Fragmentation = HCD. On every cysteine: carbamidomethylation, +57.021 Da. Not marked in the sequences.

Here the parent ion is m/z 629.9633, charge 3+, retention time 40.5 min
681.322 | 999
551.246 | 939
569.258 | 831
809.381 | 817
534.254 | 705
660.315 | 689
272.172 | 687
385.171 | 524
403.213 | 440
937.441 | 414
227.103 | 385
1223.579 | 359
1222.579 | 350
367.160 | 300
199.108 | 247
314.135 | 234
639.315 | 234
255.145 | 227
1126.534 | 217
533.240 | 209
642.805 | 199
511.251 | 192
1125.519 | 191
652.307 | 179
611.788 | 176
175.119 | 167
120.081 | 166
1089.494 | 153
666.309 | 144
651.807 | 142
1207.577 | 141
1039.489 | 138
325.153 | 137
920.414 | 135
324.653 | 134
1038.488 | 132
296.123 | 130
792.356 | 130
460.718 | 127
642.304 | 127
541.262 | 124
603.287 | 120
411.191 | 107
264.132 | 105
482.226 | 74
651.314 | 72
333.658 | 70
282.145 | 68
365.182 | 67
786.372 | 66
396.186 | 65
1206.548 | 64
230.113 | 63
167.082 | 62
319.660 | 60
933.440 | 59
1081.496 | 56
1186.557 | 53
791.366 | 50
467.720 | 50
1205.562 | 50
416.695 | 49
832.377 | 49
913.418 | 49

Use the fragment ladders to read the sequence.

The precursor at m/z 629.9633, charge 3+, has a neutral mass of 1886.868 Da.

y ions: C-terminus first, starting mass water plus a proton (19.018):
y1 175.119: +156.101 = R
y2 272.172: +97.053 = P
y3 403.213: +131.041 = M
y4 534.254: +131.041 = M
y5 681.322: +147.068 = F
y6 809.381: +128.059 = Q
y7 937.441: +128.060 = Q
y8 1038.488: +101.047 = T
y9 1125.519: +87.031 = S
y10 1222.579: +97.060 = P
The whole peptide (MH+) lies 665.30 above the last y ion, matching a gap that this step does not resolve

With a proton (1.007) as the starting point, the b ladder from the N-terminus reads:
b2 227.103: +226.096 = a gap consistent with E + P
b3 314.135: +87.032 = S
b4 385.171: +71.036 = A
b5 482.226: +97.055 = P
b6 569.258: +87.032 = S
b7 666.309: +97.051 = P

Combined: (226.096 Da)SAPSPPSTQQFMMPR. These steps give only the mass of each gap.

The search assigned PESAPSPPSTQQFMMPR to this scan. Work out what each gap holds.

226.096 Da is PE, whose residues add up to 226.095.
The whole peptide comes to 1886.866 Da, against 1886.868 measured.

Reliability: 0.99
Matched peaks: y1 = 175.119, y2 = 272.172, y3 = 403.213, y4 = 534.254, y5 = 681.322, y6 = 809.381, y7 = 937.441, y8 = 1038.488, y9 = 1125.519, y10 = 1222.579, y10^2 = 611.788, y11^2 = 660.315, b2 = 227.103, b3 = 314.135, b4 = 385.171, b5 = 482.226, b6 = 569.258, b7 = 666.309, y2-NH3 = 255.145, y6-NH3 = 792.356, y7-NH3 = 920.414, y11-H2O^2 = 651.314, y11-NH3^2 = 651.807, b3-H2O = 296.123, b4-H2O = 367.160, b6-H2O = 551.246, b9-H2O = 832.377, b10-H2O = 933.440, a2 = 199.108, a6 = 541.262, internal TQ = 230.113, internal PSP-H2O = 264.132, internal PSP = 282.145, internal PPSTQ = 511.251, internal PPSTQQ = 639.315, imm(F) = 120.081, y11-NH3^2 13C = 652.307, y8 13C = 1039.489, y10 13C = 1223.579